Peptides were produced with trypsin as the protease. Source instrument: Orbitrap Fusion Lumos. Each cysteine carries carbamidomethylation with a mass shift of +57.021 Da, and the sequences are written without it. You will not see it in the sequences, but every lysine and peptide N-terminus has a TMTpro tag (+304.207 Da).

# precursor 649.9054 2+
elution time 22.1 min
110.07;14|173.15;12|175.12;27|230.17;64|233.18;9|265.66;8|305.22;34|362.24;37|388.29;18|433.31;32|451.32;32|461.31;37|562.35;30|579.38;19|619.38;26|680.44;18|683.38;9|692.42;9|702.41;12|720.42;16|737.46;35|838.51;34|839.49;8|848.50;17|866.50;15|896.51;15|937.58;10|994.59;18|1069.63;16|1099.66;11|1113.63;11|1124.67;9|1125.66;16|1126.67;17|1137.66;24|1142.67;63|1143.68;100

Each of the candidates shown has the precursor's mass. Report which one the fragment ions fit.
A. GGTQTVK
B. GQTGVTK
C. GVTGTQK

C, i.e. GVTGTQK.

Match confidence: high
Matched peaks: y1 +K at 451.32; y2 +Q at 579.38; y3 +T at 680.44; y4 +G at 737.46; y5 +T at 838.51; y6 +V at 937.58; b1 +G at 362.24; b2 +V at 461.31; b3 +T at 562.35; b4 +G at 619.38; b5 +T at 720.42; b6 +Q at 848.50; b5-H2O at 702.41; a2 at 433.31; whole tag at 305.22